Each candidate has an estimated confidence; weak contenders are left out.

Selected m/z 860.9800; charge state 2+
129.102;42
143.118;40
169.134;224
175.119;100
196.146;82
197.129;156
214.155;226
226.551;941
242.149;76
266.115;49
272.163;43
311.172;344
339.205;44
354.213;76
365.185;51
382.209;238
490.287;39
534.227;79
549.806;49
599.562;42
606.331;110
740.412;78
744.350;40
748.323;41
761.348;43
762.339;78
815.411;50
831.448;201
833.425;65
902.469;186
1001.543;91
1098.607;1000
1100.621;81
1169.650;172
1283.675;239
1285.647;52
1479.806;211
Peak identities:
| m/z | ion |
|---|---|
| 175.119 | y1 +R |
| 831.448 | y7 |
| 902.469 | y8 +A |
| 1001.543 | y9 +V |
| 1098.607 | y10 +P |
| 549.806 | y10++ |
| 1169.650 | y11 +A |
| 1283.675 | y12 +N |
| 1479.806 | y14 +PV |
| 740.412 | y14++ |
| 242.149 | b2 +QL |
| 339.205 | b3 +P |
| 606.331 | b6-NH3 |
| 214.155 | a2 |
| 169.134 | int. PV-CO |
| 197.129 | int. PV |
| 311.172 | int. PVN |
| 382.209 | int. PVNA |
Putative IDs:
1) QLPVNAPVAPVANFQR [99%]
PTMs: none
Monoisotopic mass: 1719.9420 Da
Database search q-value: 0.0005
Protein: Catalase (FOMPIDRAFT_1147363, S8E811)
Position in protein: 360-375
Cleavage: one end was not made by the enzyme
Stretches of unproven order: Q1-L2, P10-Q15

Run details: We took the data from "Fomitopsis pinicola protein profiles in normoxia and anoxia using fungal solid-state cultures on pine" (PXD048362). The specimen is from Fomitopsis pinicola. Protease for the digest: trypsin. The instrument was Orbitrap Exploris 480.